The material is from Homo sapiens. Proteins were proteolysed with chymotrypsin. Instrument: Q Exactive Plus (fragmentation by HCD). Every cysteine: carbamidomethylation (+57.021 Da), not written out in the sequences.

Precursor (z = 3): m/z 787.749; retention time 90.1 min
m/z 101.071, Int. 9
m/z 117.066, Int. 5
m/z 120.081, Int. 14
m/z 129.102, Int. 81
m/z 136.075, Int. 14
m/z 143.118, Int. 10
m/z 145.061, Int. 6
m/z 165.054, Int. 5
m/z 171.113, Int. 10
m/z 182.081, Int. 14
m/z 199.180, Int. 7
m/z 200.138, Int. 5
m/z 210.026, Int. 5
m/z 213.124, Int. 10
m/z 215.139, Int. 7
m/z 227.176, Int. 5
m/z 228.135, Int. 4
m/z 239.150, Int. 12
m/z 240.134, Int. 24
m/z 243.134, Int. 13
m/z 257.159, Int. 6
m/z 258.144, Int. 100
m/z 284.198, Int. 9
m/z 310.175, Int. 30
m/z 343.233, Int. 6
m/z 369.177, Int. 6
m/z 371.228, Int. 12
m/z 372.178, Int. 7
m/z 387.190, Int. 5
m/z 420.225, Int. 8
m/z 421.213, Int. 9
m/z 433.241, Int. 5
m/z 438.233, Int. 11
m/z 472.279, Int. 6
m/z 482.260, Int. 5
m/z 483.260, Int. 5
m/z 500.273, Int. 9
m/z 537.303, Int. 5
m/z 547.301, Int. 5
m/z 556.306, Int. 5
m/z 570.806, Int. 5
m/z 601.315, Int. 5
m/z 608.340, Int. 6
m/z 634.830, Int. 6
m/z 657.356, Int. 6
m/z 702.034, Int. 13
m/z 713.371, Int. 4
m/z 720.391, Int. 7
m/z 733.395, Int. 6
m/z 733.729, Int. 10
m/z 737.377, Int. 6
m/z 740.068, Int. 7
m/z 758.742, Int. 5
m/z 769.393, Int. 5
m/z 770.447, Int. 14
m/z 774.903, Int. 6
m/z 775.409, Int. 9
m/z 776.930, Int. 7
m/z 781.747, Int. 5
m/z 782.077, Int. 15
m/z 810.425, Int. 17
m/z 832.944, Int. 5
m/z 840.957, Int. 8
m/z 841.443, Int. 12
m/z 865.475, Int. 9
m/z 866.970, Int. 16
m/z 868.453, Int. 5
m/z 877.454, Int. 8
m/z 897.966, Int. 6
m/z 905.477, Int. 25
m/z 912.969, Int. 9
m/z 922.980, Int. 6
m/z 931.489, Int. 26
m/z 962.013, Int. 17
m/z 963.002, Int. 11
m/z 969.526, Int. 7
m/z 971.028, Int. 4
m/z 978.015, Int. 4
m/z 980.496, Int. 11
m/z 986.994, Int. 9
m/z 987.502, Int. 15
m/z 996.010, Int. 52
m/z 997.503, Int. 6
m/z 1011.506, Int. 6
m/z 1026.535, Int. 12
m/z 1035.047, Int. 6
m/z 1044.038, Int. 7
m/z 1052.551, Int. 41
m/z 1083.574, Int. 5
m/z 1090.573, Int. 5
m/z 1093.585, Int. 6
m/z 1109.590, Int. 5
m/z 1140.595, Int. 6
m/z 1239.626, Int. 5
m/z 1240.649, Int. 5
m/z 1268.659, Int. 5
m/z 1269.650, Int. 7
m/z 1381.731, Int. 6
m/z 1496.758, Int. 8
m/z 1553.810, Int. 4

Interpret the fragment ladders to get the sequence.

The neutral mass calculated from the precursor m/z 787.749 and charge 3+ is 2360.225 Da.

From a start of water plus a proton (19.018), the y ions read from the C-terminal end:
y1 182.081: +163.063 = Y
y2 310.175: +128.094 = K
y3 438.233: +128.058 = Q
y4 537.303: +99.070 = V
y5 608.340: +71.037 = A
y6 737.377: +129.037 = E
y7 865.475: +128.098 = K
y8 980.496: +115.021 = D
y9 1093.585: +113.089 = L/I
What remains between the final y ion and the whole peptide (MH+)? 1267.65 = an unassigned stretch

b fragments, read from the N-terminus, starting with one proton (1.007):
b2 145.061: +144.054 = a gap consistent with G + S
b3 258.144: +113.083 = L/I
b4 371.228: +113.084 = L/I
b5 500.273: +129.045 = E
b? 969.526: +469.253 = an unassigned stretch
b? 1083.574: +114.048 = N
b? 1140.595: +57.021 = G
b? 1268.659: +128.064 = Q
b? 1381.731: +113.072 = L/I
b? 1496.758: +115.027 = D

These steps get as far as <gap 144.054>LLE<gap 469.253>NGQLDKEAVQKY, leaving the gaps open. L = Leu or Ile.

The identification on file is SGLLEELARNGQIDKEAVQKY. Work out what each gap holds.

The gap of 144.054 is SG, calculated 144.053.
The gap of 469.253 is ELAR, calculated 469.265.
Peptide mass: 2360.234 Da (calculated).

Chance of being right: 0.99
Fragment annotation: 182.081 = y1 +Y | 310.175 = y2 +K | 438.233 = y3 +Q | 537.303 = y4 +V | 608.340 = y5 +A | 737.377 = y6 +E | 865.475 = y7 +K | 433.241 = y7++ | 980.496 = y8 +D | 1093.585 = y9 +I | 547.301 = y9++ | 774.903 = y13++ | 810.425 = y14++ +A | 866.970 = y15++ +L | 931.489 = y16++ +E | 996.010 = y17++ +E | 1052.551 = y18++ +L | 702.034 = y18+++ | 758.742 = y20+++ +GL | 145.061 = b2 +SG | 258.144 = b3 +L | 371.228 = b4 +L | 500.273 = b5 +E | 969.526 = b9 | 1083.574 = b10 +N | 1140.595 = b11 +G | 570.806 = b11++ | 1268.659 = b12 +Q | 634.830 = b12++ | 1381.731 = b13 +I | 1496.758 = b14 +D | 877.454 = b16++ +KE | 912.969 = b17++ +A | 1026.535 = b19++ +VQ | 1090.573 = b20++ +K | 420.225 = y3-H2O | 421.213 = y3-NH3 | 922.980 = y16-NH3++ | 986.994 = y17-H2O++ | 987.502 = y17-NH3++ | 1044.038 = y18-NH3++ | 240.134 = b3-H2O | 482.260 = b5-H2O | 868.453 = b16-H2O++ | 117.066 = a2 | 343.233 = a4 | 781.747 = prec-H2O+++ | 782.077 = prec-NH3+++ | 143.118 = internal GL-CO | 171.113 = internal GL | 199.180 = internal LL-CO | 200.138 = internal VQ-CO | 215.139 = internal LE-CO | 227.176 = internal LL | 228.135 = internal VQ | 243.134 = internal LE | 257.159 = internal QK | 284.198 = internal GLL | 372.178 = internal LEE | 101.071 = immonium Q | 136.075 = immonium Y | 775.409 = y13++ 13C